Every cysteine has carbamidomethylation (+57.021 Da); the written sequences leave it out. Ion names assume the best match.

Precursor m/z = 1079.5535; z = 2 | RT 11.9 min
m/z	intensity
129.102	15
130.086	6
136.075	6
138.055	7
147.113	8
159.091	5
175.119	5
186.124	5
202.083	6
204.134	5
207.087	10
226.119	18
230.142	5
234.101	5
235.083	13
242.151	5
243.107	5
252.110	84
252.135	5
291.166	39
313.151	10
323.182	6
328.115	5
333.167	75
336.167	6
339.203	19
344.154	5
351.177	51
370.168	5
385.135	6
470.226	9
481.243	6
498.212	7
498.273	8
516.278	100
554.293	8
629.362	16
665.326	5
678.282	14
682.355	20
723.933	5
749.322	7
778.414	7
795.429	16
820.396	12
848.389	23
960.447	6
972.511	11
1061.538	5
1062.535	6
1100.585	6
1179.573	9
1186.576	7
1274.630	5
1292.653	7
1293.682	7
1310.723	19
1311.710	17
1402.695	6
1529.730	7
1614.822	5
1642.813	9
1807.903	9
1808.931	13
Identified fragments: y1 147.11 | y2 204.13 | y3 291.17 | y5 516.28 | y6 629.36 | y9 972.51 | y12 1310.72 | y17 1807.90 | b2 252.11 | b3 351.18 | b6 678.28 | b8 848.39 | b11 1186.58 | b14 1529.73 | b15 1642.81 | y1-H2O 129.10 | y1-NH3 130.09 | y2-H2O 186.12 | y5-H2O 498.27 | y12-NH3 1293.68 | b2-H2O 234.10 | b2-NH3 235.08 | b3-H2O 333.17 | a3 323.18 | a8 820.40 | a15 1614.82 | internal PQ 226.12 | internal LQ 242.15 | internal PQS 313.15 | internal PDD 328.12 | internal PLQ 339.20 | internal QSQ 344.15 | internal PDDG 385.14 | internal PLQSQ 554.29 | internal PLQSQQ 682.36
ID: HNVPDDGLPLQSQQLPQSGK - 99%
Modifications: none; Formula: C92H148N28O32; Calculated monoisotopic mass: 2157.0814 Da; Backbone bonds with an ion: 10 of 19; From protein: Tuftelin-interacting protein 11 (TFIP11, Q9UBB9); Taxon: Homo sapiens; Order taken from the database: H1-N2, P4-D6, G7-L8, P9-Q11, S12-Q14, P16-Q17

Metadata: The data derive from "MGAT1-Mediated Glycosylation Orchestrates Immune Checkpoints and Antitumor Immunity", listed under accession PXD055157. Derived from Homo sapiens. Sample details: strain: MDA-MB-468; material: cell lysate; extract: anti-Flag immunopurification, on-bead digest. Digestion of the proteins employed trypsin. The peptide ions were fragmented by HCD; the mass spectrometer was Q Exactive Plus.